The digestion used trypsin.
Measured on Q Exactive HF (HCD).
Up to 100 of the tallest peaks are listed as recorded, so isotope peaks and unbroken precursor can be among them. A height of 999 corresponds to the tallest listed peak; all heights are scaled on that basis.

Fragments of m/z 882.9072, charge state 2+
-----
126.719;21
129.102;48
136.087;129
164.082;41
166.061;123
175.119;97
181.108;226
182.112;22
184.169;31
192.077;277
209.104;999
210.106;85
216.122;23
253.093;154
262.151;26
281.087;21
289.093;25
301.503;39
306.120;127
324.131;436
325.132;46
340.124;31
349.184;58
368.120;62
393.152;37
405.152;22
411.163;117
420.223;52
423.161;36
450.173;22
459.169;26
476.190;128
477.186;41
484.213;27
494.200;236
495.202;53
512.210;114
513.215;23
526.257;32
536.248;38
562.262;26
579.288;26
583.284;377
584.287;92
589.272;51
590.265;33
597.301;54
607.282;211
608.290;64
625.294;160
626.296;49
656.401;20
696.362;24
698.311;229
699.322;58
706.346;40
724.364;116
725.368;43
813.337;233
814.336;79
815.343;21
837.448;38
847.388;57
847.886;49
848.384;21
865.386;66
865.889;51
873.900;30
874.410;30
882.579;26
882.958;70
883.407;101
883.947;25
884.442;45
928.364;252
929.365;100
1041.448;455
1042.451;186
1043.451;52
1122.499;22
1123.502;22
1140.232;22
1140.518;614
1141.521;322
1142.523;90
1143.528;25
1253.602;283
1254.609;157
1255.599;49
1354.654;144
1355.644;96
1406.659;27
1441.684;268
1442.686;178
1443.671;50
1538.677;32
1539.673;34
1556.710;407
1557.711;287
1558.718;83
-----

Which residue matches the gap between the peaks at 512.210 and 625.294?
The residue mass of leucine or isoleucine (L/I) is 113.084, which matches the gap of 113.084.

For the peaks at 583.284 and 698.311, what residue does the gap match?
Gap of 115.027 observed, consistent with residue mass 115.027 for aspartate (D).

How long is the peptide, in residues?
Its length is 16 residues.

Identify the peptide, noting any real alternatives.
AHDSTIVLDDDYASSR, probability 99%

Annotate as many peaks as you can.
175.12: y1+
262.15: y2+
349.18: y3+
420.22: y4+
583.28: y5+
698.31: y6+
813.34: y7+
928.36: y8+
1041.45: y9+
1140.52: y10+
1253.60: y11+
1354.65: y12+
1441.68: y13+
1556.71: y14+
847.39: y15++
209.10: b2+
324.13: b3+
411.16: b4+
512.21: b5+
625.29: b6+
724.36: b7+
837.45: b8+
1122.50: y10-H2O+
1123.50: y10-NH3+
1539.67: y14-NH3+
306.12: b3-H2O+
393.15: b4-H2O+
494.20: b5-H2O+
607.28: b6-H2O+
706.35: b7-H2O+
181.11: a2+
484.21: a5+
597.30: a6+
873.90: parent-H2O++
253.09: int(HD)
340.12: int(HDS)
459.17: int(LDDD)
182.11: a2+ iso1
210.11: b2+ iso1
325.13: b3+ iso1
495.20: b5-H2O+ iso1
513.22: b5+ iso1
584.29: y5+ iso1
608.29: b6-H2O+ iso1
626.30: b6+ iso1
725.37: b7+ iso1
814.34: y7+ iso1
815.34: y7+ iso2
847.89: y15++ iso1
848.38: y15++ iso2
929.37: y8+ iso1
1042.45: y9+ iso1
1043.45: y9+ iso2
1141.52: y10+ iso1
1142.52: y10+ iso2
1143.53: y10+ iso3
1254.61: y11+ iso1
1442.69: y13+ iso1
1557.71: y14+ iso1
1558.72: y14+ iso2